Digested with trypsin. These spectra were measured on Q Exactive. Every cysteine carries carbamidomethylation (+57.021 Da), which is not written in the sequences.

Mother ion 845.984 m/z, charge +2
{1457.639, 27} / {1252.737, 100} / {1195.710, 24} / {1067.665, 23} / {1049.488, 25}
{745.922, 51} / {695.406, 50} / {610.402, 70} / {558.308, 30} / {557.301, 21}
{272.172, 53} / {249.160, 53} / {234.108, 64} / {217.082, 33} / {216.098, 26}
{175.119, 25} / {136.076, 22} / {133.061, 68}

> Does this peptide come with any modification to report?
No modification to report.

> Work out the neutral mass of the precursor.
A neutral mass of 1689.953 Da follows from (m/z − 1.00728) × 2.

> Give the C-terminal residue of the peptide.
R = arginine.

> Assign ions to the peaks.
| m/z | ion |
|---|---|
| 175.119 | y1 |
| 272.172 | y2 |
| 610.402 | y5 |
| 695.406 | y13^2+ |
| 745.922 | y14^2+ |
| 1067.665 | y10 |
| 1195.710 | y11 |
| 1252.737 | y12 |

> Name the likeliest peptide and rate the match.
TVTHGQGTTVVPLKPR
Match confidence: near certain

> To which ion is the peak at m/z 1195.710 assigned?
Assignment for m/z 1195.710: y11, i.e. the last 11 residues (QGTTVVPLKPR), charge 1+.